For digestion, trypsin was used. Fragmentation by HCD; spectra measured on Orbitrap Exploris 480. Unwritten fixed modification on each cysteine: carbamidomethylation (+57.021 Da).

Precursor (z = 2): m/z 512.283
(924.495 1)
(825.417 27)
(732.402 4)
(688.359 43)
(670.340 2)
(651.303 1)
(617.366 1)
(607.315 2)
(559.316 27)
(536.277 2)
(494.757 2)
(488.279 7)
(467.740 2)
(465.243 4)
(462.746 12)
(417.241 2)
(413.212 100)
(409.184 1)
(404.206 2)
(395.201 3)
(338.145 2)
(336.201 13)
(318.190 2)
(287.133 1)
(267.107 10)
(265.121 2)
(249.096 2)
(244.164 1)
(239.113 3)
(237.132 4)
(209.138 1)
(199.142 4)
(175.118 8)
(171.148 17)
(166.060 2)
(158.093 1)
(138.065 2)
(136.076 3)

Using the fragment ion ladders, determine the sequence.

With m/z 512.283 and charge 2+, the precursor has a neutral mass of 1022.551 Da.

y ladder as read from the C-terminus, with water plus a proton (19.018) as the base:
y1 175.118: +156.100 = R
y3 417.241: +242.123 = maybe E + L/I, or K + N; order not shown
y4 488.279: +71.038 = A
y5 559.316: +71.037 = A
y6 688.359: +129.043 = E
y7 825.417: +137.058 = H
From the last y ion to the intact peptide (MH+): 198.14 = perhaps V + V

From the N-terminus, the b series, with one proton (1.007) as its origin:
b2 199.142: +198.135 = perhaps V + V
b3 336.201: +137.059 = H
b4 465.243: +129.042 = E
b5 536.277: +71.034 = A
b6 607.315: +71.038 = A
Taking water and the last b ion from MH+ leaves 398.23 = a gap that this step does not resolve

Combined: {198.135}HEAA{242.123}R. These steps give only the mass of each gap.

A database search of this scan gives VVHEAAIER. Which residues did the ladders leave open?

The gap of 198.135 is VV, calculated 198.137.
The gap of 242.123 is IE, calculated 242.127.
The peptide's calculated mass is 1022.551 Da.

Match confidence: 0.99
Interpreted peaks:
* 413.212 = y7++
* 688.359 = y6
* 825.417 = y7
* 559.316 = y5
* 171.148 = a2
* 336.201 = b3
* 462.746 = y8++
* 267.107 = int. HE
* 175.118 = y1
* 488.279 = y4
* 199.142 = b2
* 237.132 = int. VH
* 465.243 = b4
* 239.113 = int. HE-CO
* 318.190 = b3-H2O
* 536.277 = b5
* 249.096 = int. HE-H2O
* 404.206 = y7-H2O++
* 338.145 = int. HEA
* 607.315 = b6
* 417.241 = y3
* 209.138 = int. VH-CO
* 158.093 = y1-NH3
* 287.133 = y2-NH3